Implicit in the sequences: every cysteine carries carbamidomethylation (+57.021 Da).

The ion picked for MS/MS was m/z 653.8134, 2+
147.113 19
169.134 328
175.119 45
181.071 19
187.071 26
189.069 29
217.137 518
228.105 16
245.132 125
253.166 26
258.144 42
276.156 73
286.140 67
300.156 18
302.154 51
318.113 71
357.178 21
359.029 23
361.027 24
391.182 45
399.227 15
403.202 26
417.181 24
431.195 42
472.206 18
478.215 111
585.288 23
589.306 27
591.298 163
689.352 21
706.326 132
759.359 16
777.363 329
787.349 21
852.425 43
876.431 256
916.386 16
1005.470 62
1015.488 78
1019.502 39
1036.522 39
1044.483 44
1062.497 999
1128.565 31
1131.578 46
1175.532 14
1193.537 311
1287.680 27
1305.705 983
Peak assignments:
- y1, 147.113
- internal-GE, 187.071
- internal-MG, 189.069
- a2, 217.137
- b2, 245.132
- y2-H2O, 258.144
- y2, 276.156
- internal-GEV, 286.140
- internal-EVA, 300.156
- b3, 302.154
- internal-MGE, 318.113
- internal-GEVA, 357.178
- y3, 391.182
- internal-VADL, 399.227
- a4, 403.202
- internal-MGEV, 417.181
- b4, 431.195
- y4, 478.215
- y5, 591.298
- y6, 706.326
- y7-H2O, 759.359
- y7, 777.363
- y8, 876.431
- y9, 1005.470
- y10-H2O, 1044.483
- y10, 1062.497
- y11-H2O, 1175.532
- y11, 1193.537
Leading candidate: IMGEVADLSDEK
Match confidence: 99%
PTMs: none; Calculated mass: 1305.6122 Da; Precursor mass error: +0.0 ppm; Explained intensity: 66%; Species: Trichoplusia ni; Order not fixed by the main ion series: none

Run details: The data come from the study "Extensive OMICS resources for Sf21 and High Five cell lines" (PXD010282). The study's record names Spodoptera frugiperda and Trichoplusia ni. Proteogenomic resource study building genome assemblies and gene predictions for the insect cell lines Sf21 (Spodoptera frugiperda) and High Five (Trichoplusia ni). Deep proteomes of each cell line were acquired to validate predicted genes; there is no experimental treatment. Experimental condition: strain: High Five; material: cells; extract: tryptic peptides, high pH reversed-phase prefractionated; method: MaxQuant Andromeda peak list, HCD FTMS. Proteins were subjected to digestion with trypsin. Note that fragments of known charge are reported as if singly charged.